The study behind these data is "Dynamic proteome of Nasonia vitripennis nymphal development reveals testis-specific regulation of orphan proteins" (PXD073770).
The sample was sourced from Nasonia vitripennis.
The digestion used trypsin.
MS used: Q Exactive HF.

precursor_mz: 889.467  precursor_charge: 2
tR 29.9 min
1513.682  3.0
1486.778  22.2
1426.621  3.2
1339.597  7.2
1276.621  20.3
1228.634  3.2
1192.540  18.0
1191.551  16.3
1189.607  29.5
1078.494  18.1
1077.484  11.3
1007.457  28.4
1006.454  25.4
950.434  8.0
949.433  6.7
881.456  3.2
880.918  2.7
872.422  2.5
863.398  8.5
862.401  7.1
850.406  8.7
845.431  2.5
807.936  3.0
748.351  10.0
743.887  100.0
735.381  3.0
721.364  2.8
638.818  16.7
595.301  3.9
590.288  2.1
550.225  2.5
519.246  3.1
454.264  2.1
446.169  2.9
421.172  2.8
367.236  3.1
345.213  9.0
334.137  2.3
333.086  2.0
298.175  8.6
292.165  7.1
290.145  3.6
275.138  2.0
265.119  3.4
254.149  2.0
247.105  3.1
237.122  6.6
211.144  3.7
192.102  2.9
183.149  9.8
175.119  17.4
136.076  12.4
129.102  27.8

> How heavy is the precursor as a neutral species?
That works out to 1776.919 Da: (m/z − 1.00728) × 2.

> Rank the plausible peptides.
1. YKPISPNKETLNSMR	confident

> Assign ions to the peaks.
136.076 → Imm-Y
175.119 → y1
183.149 → internal PI-CO
211.144 → internal PI
275.138 → b2-NH3
292.165 → b2
298.175 → internal PIS
595.301 → y10(2+)
638.818 → y11(2+)
721.364 → y6
735.381 → y13-NH3(2+)
743.887 → y13(2+)
807.936 → y14(2+)
850.406 → y7
1189.607 → y10
1276.621 → y11
1486.778 → y13
Further peaks fit a co-eluting peptide: YTSSFNAGSNGTASAADR (2+), giving b2 265.119, y2 290.145, y6 590.288, y8 748.351, y9 862.401, y10 949.433, y11 1006.454, y12 1077.484